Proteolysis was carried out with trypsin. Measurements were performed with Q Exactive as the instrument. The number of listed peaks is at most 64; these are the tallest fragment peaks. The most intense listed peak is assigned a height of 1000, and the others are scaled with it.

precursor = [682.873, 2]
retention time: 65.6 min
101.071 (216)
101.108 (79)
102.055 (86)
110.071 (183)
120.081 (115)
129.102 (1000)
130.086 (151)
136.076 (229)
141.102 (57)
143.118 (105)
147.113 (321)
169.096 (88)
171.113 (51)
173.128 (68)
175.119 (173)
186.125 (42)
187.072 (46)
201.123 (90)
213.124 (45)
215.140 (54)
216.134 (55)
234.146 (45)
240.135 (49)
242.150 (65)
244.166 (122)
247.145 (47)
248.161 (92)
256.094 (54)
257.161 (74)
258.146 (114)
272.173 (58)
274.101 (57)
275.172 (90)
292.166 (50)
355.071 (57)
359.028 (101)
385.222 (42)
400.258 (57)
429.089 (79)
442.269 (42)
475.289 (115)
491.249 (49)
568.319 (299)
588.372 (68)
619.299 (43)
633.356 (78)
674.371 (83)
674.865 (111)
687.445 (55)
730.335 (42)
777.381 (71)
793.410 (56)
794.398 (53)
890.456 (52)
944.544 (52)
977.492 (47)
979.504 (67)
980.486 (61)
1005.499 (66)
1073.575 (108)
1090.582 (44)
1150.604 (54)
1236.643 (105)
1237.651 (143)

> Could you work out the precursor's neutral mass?
Subtract 1.00728 from the m/z and multiply the result by 2: 1363.731 Da.

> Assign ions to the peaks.
y1 +K 147.11; y2 +Q 275.17; y4 +SL 475.29; y5 +L 588.37; y6 +V 687.45; y8 +EQ 944.54; y9 +E 1073.58; y10 +Y 1236.64; b2 +KY 292.17; b6 777.38; b7 +L 890.46; b8 +S 977.49; b9 +L 1090.58; y1-H2O 129.10; y1-NH3 130.09; y2-H2O 257.16; y2-NH3 258.15; a1 101.11; precursor-NH3(2+) 674.37; int. LSLQ 442.27; Imm-Q 101.07; Imm-E 102.06; Imm-Y 136.08; y10 isotope 1237.65

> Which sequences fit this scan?
KYEEQVLSLQK
Match confidence: confident, 99%
Competing matches: none found

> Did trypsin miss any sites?
1, located after K1.

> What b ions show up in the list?
b2, b6, b7, b8 and b9.

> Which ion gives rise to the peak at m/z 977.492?
The peak at m/z 977.492 comes from b8, that is, the first 8 residues (KYEEQVLS), charge 1+.